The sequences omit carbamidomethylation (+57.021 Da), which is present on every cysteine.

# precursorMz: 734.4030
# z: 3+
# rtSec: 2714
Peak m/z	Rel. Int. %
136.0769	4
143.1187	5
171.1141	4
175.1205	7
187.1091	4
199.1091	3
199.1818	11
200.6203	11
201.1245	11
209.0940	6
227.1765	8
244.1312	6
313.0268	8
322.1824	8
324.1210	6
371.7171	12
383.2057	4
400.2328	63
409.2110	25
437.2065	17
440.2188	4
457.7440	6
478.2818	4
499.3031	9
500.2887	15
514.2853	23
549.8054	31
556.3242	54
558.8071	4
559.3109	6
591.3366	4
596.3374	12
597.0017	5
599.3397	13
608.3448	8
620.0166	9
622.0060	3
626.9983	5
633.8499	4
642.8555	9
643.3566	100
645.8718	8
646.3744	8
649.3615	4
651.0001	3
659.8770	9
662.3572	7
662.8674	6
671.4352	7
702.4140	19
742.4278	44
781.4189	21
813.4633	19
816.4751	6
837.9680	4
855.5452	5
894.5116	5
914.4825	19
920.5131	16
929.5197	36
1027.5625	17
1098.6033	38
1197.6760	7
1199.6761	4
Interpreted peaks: [(643.3566, "y6"), (400.2328, "y3"), (556.3242, "y5"), (742.4278, "y7"), (929.5197, "y17++"), (702.4140, "y13++"), (813.4633, "y8"), (920.5131, "y17-H2O++"), (596.3374, "y11++"), (371.7171, "y7++"), (200.6203, "y3++"), (199.1818, "internal IL-CO"), (620.0166, "y17+++"), (499.3031, "y4"), (227.1765, "internal IL"), (322.1824, "y6++"), (646.3744, "y12++ isotope"), (645.8718, "y12++"), (175.1205, "y1"), (244.1312, "internal VSG"), (816.4751, "y15++"), (143.1187, "internal AV-CO"), (187.1091, "b2"), (478.2818, "internal LVHQ"), (383.2057, "y3-NH3"), (171.1141, "internal AV")]
Best hit: VSR(cit)EPDILVHQLAVSGVPQR, probability 0.85; alternatively VSREPDILVHQLAVSGVPQR isolated at M+1, probability 0.05
Modifications: citrullination on R3
Molecular formula: C96H161N29O30
Calculated monoisotopic mass: 2200.1964 Da
Precursor mass error: -4.2 ppm
Intensity explained: 56%
Backbone bonds with an ion: 13 of 19
Observed mass: 2200.187 Da
Order taken from the database: V1-S2, E4-P5, D6-I7, H10-L12, P18-Q19

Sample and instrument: Source species: Homo sapiens. Note that fragmentation was by HCD.